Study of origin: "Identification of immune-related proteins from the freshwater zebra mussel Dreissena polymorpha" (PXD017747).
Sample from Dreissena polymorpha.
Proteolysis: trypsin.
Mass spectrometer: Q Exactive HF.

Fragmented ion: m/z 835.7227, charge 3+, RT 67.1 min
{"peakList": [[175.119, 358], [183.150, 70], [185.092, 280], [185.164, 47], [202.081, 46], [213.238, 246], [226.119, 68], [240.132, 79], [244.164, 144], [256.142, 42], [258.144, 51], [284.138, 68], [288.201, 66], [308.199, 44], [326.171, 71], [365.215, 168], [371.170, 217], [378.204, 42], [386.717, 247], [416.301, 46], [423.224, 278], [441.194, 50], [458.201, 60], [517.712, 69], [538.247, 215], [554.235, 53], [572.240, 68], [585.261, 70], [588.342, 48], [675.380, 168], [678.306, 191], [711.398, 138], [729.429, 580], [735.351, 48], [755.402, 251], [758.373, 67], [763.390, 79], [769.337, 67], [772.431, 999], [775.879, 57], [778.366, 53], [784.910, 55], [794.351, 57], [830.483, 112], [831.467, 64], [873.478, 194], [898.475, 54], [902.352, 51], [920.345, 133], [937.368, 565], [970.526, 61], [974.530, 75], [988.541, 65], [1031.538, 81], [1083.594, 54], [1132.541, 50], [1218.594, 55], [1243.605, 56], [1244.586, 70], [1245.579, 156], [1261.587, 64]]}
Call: SPWSNSYDPPLDDGTTPSEK(carb)LR - fairly confident, 90%
Modified residues: carbamylation on K20
Formula: C108H161N29O40
Theoretical neutral mass: 2504.1456 Da
Precursor error: +0.3 ppm
Share of listed intensity explained: 62%
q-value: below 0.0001
Protein match: F-actin-capping protein subunit beta (DPMN_120165, A0A9D4GMS8)
Protein positions: 73-94
Precursor neutral mass: 2504.146 Da
Stretches of unproven order: S1-P2, S6-D8, P9-L11, E19-K20
Fragment matches: 175.119 y1; 185.092 b2; 202.081 int. SN; 256.142 int. PW-CO; 284.138 int. PW; 288.201 y2; 326.171 int. PLD; 371.170 b3; 378.204 y6-NH3 2+; 386.717 y6 2+; 423.224 int. DPPL; 441.194 int. PLDD; 458.201 b4; 538.247 int. PPLDD; 554.235 b5-H2O; 572.240 b5; 588.342 y4; 675.380 y5; 755.402 y6-NH3; 772.431 y6; 775.879 y14-H2O 2+; 784.910 y14 2+; 873.478 y7; 920.345 b8-NH3; 937.368 b8; 974.530 y8; 1031.538 y9; 1243.605 y11-H2O; 1244.586 y11-NH3; 1261.587 y11